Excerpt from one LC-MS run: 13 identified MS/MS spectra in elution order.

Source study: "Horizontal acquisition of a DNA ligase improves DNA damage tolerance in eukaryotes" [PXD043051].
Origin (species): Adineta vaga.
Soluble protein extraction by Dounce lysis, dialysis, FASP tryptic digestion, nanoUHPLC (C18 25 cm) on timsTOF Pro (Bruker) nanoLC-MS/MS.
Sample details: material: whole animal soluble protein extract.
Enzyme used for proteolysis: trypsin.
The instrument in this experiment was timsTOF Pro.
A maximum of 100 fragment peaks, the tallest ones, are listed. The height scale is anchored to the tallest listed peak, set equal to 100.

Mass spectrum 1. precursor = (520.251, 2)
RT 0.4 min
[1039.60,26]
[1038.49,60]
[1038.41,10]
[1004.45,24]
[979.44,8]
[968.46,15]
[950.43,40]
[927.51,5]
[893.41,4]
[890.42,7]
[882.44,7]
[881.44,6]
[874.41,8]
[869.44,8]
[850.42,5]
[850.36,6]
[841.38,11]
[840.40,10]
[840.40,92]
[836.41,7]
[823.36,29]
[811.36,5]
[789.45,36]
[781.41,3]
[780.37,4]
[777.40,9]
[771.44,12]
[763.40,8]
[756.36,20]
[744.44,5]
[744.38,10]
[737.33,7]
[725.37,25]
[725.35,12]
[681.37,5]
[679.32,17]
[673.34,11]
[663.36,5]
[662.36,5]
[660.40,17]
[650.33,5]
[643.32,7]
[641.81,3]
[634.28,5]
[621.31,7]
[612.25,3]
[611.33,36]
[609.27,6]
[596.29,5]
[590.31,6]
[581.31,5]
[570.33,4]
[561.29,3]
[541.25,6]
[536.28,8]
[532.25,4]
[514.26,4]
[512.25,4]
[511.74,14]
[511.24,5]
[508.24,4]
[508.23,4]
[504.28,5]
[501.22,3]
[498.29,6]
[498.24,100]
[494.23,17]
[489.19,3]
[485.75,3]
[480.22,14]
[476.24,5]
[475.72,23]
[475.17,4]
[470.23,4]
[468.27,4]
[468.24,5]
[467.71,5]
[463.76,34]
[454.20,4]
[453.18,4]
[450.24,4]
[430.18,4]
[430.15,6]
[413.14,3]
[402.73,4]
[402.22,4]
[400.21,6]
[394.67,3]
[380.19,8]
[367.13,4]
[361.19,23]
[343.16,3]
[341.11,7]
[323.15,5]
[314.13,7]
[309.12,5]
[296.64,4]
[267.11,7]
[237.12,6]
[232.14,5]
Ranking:
#1 AQDNIHEGR - 99%
Calculated mass: 1038.4843 Da; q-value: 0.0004
Annotation: 232.14 y2 | 343.16 int DNI | 361.19 y3 | 380.19 int IHE | 475.72 y8-H2O++ | 480.22 int DNIH | 498.24 y4 | 511.74 prec-NH3++ | 611.33 y5 | 679.32 b6 | 725.37 y6 | 823.36 y7-NH3 | 840.40 y7 | 950.43 y8-H2O | 968.46 y8

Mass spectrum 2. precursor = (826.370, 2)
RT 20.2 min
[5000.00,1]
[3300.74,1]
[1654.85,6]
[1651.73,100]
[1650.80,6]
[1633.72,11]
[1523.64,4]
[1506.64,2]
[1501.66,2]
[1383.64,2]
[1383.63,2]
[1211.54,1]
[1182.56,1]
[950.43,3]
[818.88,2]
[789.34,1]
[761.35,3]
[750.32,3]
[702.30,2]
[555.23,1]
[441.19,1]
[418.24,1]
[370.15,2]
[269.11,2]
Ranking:
#1 MHTANFSIGC[Carbamidomethyl]DRDK - 90%
Calculated mass: 1650.7243 Da; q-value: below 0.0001
Annotation: 269.11 b2 | 370.15 b3 | 418.24 y3 | 441.19 b4 | 555.23 b5 | 702.30 b6 | 750.32 y6 | 789.34 b7 | 950.43 y8 | 1211.54 y10 | 1383.63 y12 | 1651.73 prec

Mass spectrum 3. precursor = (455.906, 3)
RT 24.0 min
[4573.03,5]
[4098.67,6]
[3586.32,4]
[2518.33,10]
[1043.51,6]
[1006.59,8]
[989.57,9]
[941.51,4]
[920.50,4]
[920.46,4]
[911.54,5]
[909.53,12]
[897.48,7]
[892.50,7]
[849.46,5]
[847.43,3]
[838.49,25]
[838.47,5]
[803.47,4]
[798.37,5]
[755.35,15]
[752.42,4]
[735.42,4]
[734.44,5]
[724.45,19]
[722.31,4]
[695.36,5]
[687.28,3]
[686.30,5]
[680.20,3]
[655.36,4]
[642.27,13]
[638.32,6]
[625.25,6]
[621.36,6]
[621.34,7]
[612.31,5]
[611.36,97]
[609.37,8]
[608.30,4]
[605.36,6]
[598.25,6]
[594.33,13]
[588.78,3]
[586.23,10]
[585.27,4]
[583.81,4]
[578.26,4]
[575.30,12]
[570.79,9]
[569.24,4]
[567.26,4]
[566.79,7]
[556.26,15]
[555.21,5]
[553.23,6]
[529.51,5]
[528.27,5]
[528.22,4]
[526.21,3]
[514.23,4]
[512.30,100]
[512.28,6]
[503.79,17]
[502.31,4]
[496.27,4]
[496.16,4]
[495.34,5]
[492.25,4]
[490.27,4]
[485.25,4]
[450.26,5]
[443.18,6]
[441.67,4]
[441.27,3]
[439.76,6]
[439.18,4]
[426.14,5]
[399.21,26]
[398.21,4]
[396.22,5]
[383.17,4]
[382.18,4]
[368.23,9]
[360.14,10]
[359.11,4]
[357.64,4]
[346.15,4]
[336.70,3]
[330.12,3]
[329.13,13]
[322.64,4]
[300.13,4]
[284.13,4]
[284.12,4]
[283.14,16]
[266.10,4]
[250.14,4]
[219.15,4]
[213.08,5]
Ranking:
#1 AQC[Carbamidomethyl]PANIVISHR - 99%
Calculated mass: 1364.6983 Da; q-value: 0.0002
Annotation: 283.14 int PAN | 360.14 b3 | 382.18 y3-NH3 | 399.21 y3 | 439.18 b4-H2O | 503.79 y9++ | 512.30 y4 | 528.22 b5 | 575.30 y10-NH3++ | 583.81 y10++ | 594.33 y5-NH3 | 611.36 y5 | 625.25 b6-NH3 | 642.27 b6 | 724.45 y6 | 755.35 b7 | 838.49 y7 | 892.50 y8-NH3 | 909.53 y8 | 1006.59 y9

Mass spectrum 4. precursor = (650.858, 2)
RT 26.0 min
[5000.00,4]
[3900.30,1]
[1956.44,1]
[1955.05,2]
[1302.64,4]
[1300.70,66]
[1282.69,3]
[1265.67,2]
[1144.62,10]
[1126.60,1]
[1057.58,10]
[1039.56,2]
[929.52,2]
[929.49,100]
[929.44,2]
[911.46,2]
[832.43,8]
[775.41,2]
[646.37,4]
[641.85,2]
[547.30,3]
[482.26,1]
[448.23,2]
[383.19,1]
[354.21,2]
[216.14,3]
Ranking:
#1 GVSKPGEVVWSR - 99%
Calculated mass: 1299.6935 Da; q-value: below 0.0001
Annotation: 216.14 a3 | 354.21 b4-H2O | 383.19 int PGEV | 448.23 y3 | 482.26 int PGEVV | 547.30 y4 | 641.85 prec-H2O++ | 646.37 y5 | 775.41 y6 | 832.43 y7 | 929.49 y8 | 1039.56 b10 | 1057.58 y9 | 1126.60 b11 | 1144.62 y10 | 1300.70 prec

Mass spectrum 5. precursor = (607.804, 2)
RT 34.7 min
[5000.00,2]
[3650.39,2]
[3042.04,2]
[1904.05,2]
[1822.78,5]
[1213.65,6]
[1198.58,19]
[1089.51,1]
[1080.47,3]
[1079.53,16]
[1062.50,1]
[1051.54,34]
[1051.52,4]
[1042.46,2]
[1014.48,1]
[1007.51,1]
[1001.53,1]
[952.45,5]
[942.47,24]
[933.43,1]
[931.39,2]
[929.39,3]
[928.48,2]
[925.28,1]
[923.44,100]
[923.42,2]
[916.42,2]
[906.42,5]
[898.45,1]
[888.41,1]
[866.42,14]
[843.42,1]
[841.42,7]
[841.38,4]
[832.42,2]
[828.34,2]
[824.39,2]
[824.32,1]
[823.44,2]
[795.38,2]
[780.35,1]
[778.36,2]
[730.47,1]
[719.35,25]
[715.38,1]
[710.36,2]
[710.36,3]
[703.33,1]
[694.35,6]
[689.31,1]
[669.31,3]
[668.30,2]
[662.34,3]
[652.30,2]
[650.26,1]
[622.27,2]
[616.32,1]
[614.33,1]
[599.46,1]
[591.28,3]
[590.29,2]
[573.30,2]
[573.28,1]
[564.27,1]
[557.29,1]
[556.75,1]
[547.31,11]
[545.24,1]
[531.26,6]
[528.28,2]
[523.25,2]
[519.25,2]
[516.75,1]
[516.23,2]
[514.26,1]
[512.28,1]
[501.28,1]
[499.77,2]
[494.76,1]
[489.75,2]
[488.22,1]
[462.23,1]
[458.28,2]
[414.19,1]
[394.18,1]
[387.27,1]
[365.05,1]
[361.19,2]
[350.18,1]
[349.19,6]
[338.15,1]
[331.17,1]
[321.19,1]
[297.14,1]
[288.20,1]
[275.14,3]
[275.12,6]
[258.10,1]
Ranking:
#1 YKGFGDC[Carbamidomethyl]LVR - 99%
Calculated mass: 1213.5914 Da; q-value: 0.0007
Annotation: 275.14 b2-NH3 | 321.19 a3 | 331.17 b3-H2O | 349.19 b3 | 387.27 y3 | 462.23 y8++ | 488.22 int DC[Carbamidomethyl]LV | 547.31 y4 | 662.34 y5 | 668.30 b6 | 719.35 y6 | 828.34 b7 | 866.42 y7 | 906.42 y8-NH3 | 923.42 b8-H2O | 923.44 y8 | 1051.54 y9

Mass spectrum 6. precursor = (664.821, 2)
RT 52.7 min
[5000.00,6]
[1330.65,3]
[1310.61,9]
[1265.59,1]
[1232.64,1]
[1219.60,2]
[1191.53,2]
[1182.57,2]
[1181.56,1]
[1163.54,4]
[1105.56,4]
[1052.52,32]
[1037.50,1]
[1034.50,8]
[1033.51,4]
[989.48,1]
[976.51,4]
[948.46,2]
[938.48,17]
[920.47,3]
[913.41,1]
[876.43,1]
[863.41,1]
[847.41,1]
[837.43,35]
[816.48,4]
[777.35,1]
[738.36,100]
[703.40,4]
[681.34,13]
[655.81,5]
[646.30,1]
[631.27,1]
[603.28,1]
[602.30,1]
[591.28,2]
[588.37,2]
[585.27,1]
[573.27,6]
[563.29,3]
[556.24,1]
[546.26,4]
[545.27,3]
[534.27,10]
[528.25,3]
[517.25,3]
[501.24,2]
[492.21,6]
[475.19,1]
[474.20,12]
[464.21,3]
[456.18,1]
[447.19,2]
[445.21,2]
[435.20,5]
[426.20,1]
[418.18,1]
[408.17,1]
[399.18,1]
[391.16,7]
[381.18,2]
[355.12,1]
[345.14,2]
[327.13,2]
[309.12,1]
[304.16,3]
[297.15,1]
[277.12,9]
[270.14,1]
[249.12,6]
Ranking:
#1 FENTVGFVMER - 99%
Calculated mass: 1327.6231 Da; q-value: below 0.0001
Annotation: 249.12 a2 | 277.12 b2 | 304.16 y2 | 327.13 int ENT-H2O | 345.14 int ENT | 391.16 b3 | 418.18 y3-NH3 | 435.20 y3 | 464.21 a4 | 474.20 b4-H2O | 475.19 b4-NH3 | 492.21 b4 | 534.27 y4 | 563.29 a5 | 573.27 b5-H2O | 591.28 b5 | 631.27 b6-NH3 | 655.81 prec-H2O++ | 681.34 y5 | 738.36 y6 | 837.43 y7 | 876.43 b8-H2O | 920.47 y8-H2O | 938.48 y8 | 1052.52 y9 | 1163.54 y10-H2O | 1181.56 y10 | 1182.57 y10 13C

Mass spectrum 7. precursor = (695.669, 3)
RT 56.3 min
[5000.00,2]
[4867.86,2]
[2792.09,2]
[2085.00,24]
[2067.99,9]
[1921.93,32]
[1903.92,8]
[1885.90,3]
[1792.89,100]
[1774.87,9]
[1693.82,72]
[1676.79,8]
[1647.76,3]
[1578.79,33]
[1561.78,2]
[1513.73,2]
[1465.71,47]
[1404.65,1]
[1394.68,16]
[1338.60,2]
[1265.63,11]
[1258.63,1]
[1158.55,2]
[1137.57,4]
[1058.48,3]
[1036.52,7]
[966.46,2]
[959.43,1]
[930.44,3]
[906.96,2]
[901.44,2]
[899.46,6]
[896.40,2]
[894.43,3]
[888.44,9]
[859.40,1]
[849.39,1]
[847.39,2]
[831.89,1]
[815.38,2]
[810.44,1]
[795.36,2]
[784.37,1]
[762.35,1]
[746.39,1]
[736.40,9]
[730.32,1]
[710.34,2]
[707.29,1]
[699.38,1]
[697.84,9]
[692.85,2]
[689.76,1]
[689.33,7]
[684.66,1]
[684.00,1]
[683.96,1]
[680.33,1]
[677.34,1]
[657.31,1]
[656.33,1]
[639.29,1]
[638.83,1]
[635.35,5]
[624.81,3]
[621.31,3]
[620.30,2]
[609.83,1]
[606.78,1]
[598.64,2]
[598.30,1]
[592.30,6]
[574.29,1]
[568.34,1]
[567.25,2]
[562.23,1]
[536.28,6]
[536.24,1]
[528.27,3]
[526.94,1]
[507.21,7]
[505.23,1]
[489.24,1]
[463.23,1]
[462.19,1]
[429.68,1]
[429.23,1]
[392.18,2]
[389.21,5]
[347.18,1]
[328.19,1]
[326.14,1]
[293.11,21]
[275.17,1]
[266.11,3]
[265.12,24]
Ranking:
#1 YEVDLAEQTHYTVFNQK - 99%
Calculated mass: 2083.9851 Da; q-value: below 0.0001
Annotation: 265.12 a2 | 275.17 y2 | 293.11 b2 | 328.19 int VDL | 389.21 y3 | 392.18 b3 | 489.24 int VFNQ | 507.21 b4 | 536.28 y4 | 592.30 a5 | 620.30 b5 | 624.81 y10-NH3++ | 635.35 y5 | 689.33 y11-NH3++ | 697.84 y11++ | 736.40 y6 | 888.44 y15-NH3++ | 899.46 y7 | 1036.52 y8 | 1137.57 y9 | 1265.63 y10 | 1394.68 y11 | 1465.71 y12 | 1561.78 y13-NH3 | 1578.79 y13 | 1676.79 y14-NH3 | 1693.82 y14 | 1774.87 y15-H2O | 1792.89 y15 | 1903.92 y16-H2O | 1921.93 y16 | 2085.00 prec

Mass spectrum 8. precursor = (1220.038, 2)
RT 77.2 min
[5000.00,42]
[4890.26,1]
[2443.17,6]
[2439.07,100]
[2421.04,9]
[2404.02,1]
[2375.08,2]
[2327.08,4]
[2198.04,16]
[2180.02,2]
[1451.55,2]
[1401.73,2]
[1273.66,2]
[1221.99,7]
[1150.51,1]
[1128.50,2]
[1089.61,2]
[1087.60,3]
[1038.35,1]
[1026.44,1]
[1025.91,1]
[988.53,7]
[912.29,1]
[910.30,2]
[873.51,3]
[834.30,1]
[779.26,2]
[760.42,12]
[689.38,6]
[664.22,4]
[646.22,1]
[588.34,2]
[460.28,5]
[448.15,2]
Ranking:
#1 NADM[Oxidation]SEDMQQDAVDIATQALEK - 99%
Calculated mass: 2438.0577 Da; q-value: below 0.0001
Annotation: 448.15 b4 | 460.28 y4 | 588.34 y5 | 646.22 b6-H2O | 664.22 b6 | 689.38 y6 | 760.42 y7 | 779.26 b7 | 873.51 y8 | 910.30 b8 | 988.53 y9 | 1038.35 b9 | 1087.60 y10 | 1273.66 y12 | 1401.73 y13 | 1451.55 b13 | 2439.07 prec

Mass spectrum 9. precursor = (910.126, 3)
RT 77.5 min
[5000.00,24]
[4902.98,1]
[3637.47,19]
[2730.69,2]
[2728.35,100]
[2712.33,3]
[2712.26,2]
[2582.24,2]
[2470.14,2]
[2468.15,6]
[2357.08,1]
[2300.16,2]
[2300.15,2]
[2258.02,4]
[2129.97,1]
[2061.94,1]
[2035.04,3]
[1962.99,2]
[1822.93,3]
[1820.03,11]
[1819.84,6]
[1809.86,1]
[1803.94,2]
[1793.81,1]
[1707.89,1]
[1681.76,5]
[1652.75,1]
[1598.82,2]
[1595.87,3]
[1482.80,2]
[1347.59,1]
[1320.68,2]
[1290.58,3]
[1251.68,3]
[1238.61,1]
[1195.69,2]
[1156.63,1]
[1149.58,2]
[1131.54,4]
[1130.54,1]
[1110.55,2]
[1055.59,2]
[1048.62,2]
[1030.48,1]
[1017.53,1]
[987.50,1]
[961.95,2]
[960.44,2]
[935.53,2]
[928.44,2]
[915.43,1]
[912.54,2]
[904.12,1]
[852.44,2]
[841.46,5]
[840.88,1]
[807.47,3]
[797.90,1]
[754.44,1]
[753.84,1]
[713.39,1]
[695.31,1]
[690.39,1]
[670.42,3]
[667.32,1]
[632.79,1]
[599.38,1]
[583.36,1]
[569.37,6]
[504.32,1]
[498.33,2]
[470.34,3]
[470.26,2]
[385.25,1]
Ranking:
#1 [Gln->pyro-Glu]-QVAFHEAGHAVC[Carbamidomethyl]GWFLQHAEPILK - 90%
Calculated mass: 2727.3380 Da; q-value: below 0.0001
Annotation: 470.34 y4 | 599.38 y5 | 667.32 a6 | 670.42 y6 | 695.31 b6 | 807.47 y7 | 840.88 b15++ | 904.12 prec-H2O+++ | 935.53 y8 | 960.44 b9 | 1017.53 y18++ | 1048.62 y9 | 1130.54 b11 | 1195.69 y10 | 1290.58 b12 | 1347.59 b13 | 1598.82 y13 | 1793.81 b16 | 1962.99 y17 | 2129.97 b19 | 2300.15 y20 | 2582.24 b23 | 2728.35 prec

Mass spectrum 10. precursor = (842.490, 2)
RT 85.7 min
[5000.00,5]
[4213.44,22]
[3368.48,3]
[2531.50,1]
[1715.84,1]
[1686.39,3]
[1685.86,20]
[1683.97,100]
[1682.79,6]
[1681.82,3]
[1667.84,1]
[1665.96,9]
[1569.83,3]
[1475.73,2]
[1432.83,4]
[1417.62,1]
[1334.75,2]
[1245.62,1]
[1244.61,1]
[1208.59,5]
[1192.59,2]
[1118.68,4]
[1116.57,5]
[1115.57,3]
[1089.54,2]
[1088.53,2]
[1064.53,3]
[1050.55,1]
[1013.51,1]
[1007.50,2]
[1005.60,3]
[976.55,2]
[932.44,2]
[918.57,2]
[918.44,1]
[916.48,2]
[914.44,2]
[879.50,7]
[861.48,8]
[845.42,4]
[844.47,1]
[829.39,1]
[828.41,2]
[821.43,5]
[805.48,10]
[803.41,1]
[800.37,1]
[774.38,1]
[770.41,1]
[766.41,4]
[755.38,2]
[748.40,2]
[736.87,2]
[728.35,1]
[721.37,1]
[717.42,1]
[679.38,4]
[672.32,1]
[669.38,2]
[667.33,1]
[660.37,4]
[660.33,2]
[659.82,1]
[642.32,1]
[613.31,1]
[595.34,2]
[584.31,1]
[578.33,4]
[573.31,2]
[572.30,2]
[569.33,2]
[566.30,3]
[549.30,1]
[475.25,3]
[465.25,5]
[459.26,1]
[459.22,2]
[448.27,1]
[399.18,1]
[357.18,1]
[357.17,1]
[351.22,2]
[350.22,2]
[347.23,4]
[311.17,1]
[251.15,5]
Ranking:
#1 HLVDTLSLPLFTLSK - 99%
Calculated mass: 1682.9607 Da; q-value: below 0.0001
Annotation: 251.15 b2 | 347.23 y3 | 350.22 b3 | 448.27 y4 | 459.26 int PLFT | 465.25 b4 | 566.30 b5 | 595.34 y5 | 660.37 b12-H2O++ | 669.38 b12++ | 679.38 b6 | 717.42 y13++ | 748.40 b7-H2O | 766.41 b7 | 805.48 y7 | 861.48 b8-H2O | 879.50 b8 | 918.57 y8 | 976.55 b9 | 1005.60 y9 | 1118.68 y10 | 1334.75 y12 | 1432.83 b13-H2O | 1683.97 prec

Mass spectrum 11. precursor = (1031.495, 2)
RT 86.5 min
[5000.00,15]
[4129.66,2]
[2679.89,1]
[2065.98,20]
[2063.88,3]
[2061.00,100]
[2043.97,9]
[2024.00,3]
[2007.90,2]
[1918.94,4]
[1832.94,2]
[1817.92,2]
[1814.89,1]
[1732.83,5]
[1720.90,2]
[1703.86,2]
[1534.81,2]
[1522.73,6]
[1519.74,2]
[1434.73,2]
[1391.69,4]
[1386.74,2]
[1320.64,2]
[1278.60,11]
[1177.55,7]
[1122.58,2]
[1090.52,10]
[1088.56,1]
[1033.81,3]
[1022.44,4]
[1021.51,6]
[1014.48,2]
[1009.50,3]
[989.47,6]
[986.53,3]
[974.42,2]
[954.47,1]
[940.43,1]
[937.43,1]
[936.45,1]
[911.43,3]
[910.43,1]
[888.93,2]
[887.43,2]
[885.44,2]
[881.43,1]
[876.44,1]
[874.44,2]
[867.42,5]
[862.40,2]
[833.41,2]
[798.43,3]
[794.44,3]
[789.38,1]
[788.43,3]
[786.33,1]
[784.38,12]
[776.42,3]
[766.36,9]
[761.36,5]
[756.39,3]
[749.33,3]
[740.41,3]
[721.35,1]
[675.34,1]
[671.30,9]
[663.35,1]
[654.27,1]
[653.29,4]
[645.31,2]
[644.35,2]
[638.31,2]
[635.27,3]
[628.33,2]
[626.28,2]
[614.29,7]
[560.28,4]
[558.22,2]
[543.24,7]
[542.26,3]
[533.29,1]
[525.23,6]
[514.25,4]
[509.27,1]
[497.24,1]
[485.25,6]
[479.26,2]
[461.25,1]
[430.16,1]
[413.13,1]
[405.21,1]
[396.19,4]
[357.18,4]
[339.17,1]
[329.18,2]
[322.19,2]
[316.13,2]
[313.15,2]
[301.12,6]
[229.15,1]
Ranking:
#1 EINGEQITSTDLFEYFR - 99%
Calculated mass: 2060.9691 Da; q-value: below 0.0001
Annotation: 322.19 y2 | 329.18 a3 | 339.17 b3-H2O | 357.18 b3 | 396.19 b4-H2O | 485.25 y3 | 525.23 b5-H2O | 543.24 b5 | 614.29 y4 | 653.29 b6-H2O | 654.27 b6-NH3 | 671.30 b6 | 756.39 a7 | 761.36 y5 | 784.38 b7 | 867.42 b8-H2O | 874.44 y6 | 885.44 b8 | 910.43 y15++ | 989.47 y7 | 1090.52 y8 | 1177.55 y9 | 1278.60 y10 | 1391.69 y11 | 1519.74 y12

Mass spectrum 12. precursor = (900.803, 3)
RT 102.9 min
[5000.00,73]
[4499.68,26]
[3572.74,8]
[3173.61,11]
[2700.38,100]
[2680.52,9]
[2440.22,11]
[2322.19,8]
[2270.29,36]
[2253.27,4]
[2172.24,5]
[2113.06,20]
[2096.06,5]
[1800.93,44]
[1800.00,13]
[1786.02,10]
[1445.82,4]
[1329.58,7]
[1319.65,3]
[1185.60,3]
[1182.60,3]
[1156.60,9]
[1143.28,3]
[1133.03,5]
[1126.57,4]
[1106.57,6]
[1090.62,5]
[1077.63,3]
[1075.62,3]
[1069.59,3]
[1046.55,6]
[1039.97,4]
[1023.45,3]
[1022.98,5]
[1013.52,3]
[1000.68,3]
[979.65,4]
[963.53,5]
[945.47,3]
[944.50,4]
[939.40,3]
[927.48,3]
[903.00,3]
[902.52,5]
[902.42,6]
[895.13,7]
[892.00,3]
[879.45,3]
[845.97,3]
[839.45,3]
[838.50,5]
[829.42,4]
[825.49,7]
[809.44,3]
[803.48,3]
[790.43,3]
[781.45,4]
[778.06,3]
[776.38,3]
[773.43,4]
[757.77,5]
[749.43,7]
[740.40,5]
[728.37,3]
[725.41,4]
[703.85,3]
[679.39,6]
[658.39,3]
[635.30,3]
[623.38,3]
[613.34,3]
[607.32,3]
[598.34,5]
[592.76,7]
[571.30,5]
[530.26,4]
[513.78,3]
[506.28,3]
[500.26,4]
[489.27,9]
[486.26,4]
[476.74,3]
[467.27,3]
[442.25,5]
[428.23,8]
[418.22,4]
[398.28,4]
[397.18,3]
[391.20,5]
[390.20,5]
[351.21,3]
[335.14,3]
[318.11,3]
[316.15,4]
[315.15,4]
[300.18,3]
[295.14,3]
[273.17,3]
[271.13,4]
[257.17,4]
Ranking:
#1 LFEVVSAHDLAISIC[Carbamidomethyl]TGAHQSIGFK - 90%
Calculated mass: 2699.3741 Da; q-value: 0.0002
Annotation: 390.20 b3 | 489.27 b4 | 679.39 y6 | 895.13 prec-NH3+++ | 927.48 y9-NH3 | 944.50 y9 | 1013.52 y19++ | 1106.57 y21++ | 1182.60 b11 | 1800.93 y17-NH3 | 2096.06 y20-NH3 | 2113.06 y20 | 2440.22 y23 | 2700.38 prec

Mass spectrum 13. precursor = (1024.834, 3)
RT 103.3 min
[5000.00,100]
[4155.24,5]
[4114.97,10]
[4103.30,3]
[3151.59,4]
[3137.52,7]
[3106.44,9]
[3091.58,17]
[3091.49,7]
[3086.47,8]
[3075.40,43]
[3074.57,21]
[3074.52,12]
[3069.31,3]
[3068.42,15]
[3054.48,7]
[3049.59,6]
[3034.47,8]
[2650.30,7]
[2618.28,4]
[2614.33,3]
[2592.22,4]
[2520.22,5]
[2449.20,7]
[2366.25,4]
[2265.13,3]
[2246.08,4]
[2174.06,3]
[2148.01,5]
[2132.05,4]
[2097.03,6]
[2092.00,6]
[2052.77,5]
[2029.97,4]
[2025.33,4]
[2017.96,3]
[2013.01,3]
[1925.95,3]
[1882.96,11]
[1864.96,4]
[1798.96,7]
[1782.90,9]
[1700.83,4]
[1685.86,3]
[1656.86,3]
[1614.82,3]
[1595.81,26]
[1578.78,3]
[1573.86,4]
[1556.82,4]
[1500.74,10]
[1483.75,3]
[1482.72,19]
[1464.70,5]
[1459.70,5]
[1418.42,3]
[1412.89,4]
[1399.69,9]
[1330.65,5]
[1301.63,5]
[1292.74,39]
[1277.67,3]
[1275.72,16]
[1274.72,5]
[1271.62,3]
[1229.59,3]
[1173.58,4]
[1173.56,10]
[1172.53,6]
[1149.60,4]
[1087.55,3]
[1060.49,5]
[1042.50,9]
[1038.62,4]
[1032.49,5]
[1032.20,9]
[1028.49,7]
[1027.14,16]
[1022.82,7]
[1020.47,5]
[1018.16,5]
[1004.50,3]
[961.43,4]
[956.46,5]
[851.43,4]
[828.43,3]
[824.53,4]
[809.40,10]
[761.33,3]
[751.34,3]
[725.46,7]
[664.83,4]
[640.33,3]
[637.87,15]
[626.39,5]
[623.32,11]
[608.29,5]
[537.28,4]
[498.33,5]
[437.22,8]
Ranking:
#1 NSDWKDNLIELATISTVESFWSVFDR - 99%
Calculated mass: 3071.4876 Da; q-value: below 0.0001
Annotation: 437.22 y3 | 608.29 b10++ | 623.32 y5 | 664.83 b11++ | 809.40 y6 | 956.46 y7 | 1172.53 y9 | 1271.62 y10 | 1399.69 b12 | 1459.70 y12 | 1482.72 b13-H2O | 1500.74 b13 | 1595.81 b14-H2O | 1700.83 b15 | 1882.96 b17-H2O | 2013.01 b18-NH3 | 2246.08 b20-H2O | 2520.22 b22-NH3 | 2618.28 b23-H2O